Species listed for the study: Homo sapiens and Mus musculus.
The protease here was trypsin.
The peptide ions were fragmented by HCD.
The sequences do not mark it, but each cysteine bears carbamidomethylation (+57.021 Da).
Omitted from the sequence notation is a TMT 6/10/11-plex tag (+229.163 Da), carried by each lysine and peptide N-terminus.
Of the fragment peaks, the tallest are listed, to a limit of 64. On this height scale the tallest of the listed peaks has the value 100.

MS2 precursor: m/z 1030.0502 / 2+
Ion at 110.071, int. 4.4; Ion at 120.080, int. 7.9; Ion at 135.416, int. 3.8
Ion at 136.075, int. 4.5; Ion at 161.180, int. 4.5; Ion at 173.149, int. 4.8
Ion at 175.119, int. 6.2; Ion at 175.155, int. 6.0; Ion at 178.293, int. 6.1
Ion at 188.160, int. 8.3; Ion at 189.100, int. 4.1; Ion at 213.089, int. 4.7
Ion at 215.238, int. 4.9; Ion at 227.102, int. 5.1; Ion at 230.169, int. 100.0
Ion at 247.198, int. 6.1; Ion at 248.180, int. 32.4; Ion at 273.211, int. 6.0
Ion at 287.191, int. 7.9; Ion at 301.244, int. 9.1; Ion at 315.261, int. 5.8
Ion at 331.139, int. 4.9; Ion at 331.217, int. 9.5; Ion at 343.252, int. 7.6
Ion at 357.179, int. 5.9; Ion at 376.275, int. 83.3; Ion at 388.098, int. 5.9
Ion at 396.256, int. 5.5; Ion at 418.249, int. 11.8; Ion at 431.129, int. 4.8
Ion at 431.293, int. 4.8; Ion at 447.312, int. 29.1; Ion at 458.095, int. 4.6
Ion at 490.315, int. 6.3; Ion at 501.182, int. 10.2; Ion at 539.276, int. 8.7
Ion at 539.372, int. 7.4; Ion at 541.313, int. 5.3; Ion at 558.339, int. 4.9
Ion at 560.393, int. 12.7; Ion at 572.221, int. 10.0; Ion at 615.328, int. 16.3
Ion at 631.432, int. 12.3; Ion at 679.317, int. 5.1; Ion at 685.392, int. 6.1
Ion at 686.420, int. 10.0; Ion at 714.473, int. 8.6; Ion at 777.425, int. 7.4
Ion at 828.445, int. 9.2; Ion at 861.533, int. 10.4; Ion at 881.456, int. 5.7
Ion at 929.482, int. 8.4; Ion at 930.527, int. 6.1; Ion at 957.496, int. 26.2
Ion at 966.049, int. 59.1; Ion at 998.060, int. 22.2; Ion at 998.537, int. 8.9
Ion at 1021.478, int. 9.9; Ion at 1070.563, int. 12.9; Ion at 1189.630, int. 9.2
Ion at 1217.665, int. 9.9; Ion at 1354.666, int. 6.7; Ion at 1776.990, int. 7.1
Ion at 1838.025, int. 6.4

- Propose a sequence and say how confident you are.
  TSM(ox)NVNEIFM(ox)AIAK - almost certain, 99%

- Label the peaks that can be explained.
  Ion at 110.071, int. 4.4 ?; Ion at 120.080, int. 7.9 Imm-F; Ion at 135.416, int. 3.8 ?
Ion at 136.075, int. 4.5 ?; Ion at 161.180, int. 4.5 ?; Ion at 173.149, int. 4.8 ?
Ion at 175.119, int. 6.2 ?; Ion at 175.155, int. 6.0 ?; Ion at 178.293, int. 6.1 ?
Ion at 188.160, int. 8.3 ?; Ion at 189.100, int. 4.1 ?; Ion at 213.089, int. 4.7 ?
Ion at 215.238, int. 4.9 ?; Ion at 227.102, int. 5.1 ?; Ion at 230.169, int. 100.0 whole tag
Ion at 247.198, int. 6.1 ?; Ion at 248.180, int. 32.4 ?; Ion at 273.211, int. 6.0 ?
Ion at 287.191, int. 7.9 ?; Ion at 301.244, int. 9.1 ?; Ion at 315.261, int. 5.8 ?
Ion at 331.139, int. 4.9 ?; Ion at 331.217, int. 9.5 b1; Ion at 343.252, int. 7.6 ?
Ion at 357.179, int. 5.9 ?; Ion at 376.275, int. 83.3 y1; Ion at 388.098, int. 5.9 ?
Ion at 396.256, int. 5.5 ?; Ion at 418.249, int. 11.8 b2; Ion at 431.129, int. 4.8 ?
Ion at 431.293, int. 4.8 ?; Ion at 447.312, int. 29.1 y2; Ion at 458.095, int. 4.6 ?
Ion at 490.315, int. 6.3 ?; Ion at 501.182, int. 10.2 ?; Ion at 539.276, int. 8.7 ?
Ion at 539.372, int. 7.4 ?; Ion at 541.313, int. 5.3 ?; Ion at 558.339, int. 4.9 ?
Ion at 560.393, int. 12.7 y3; Ion at 572.221, int. 10.0 ?; Ion at 615.328, int. 16.3 b4-CH4SO
Ion at 631.432, int. 12.3 y4; Ion at 679.317, int. 5.1 ?; Ion at 685.392, int. 6.1 ?
Ion at 686.420, int. 10.0 ?; Ion at 714.473, int. 8.6 y5-CH4SO; Ion at 777.425, int. 7.4 ?
Ion at 828.445, int. 9.2 ?; Ion at 861.533, int. 10.4 y6-CH4SO; Ion at 881.456, int. 5.7 ?
Ion at 929.482, int. 8.4 ?; Ion at 930.527, int. 6.1 ?; Ion at 957.496, int. 26.2 ?
Ion at 966.049, int. 59.1 ?; Ion at 998.060, int. 22.2 ?; Ion at 998.537, int. 8.9 ?
Ion at 1021.478, int. 9.9 b7; Ion at 1070.563, int. 12.9 b8-CH4SO; Ion at 1189.630, int. 9.2 ?
Ion at 1217.665, int. 9.9 ?; Ion at 1354.666, int. 6.7 ?; Ion at 1776.990, int. 7.1 ?
Ion at 1838.025, int. 6.4 ?

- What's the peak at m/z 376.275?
  The peak at m/z 376.275 is assigned to y1, which represents the last residue (K), charge 1+.

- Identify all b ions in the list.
  b1, b2 and b7.

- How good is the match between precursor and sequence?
  A theoretical m/z of 1030.0520 puts the error at -1.8 ppm.

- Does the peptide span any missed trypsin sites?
  None were missed.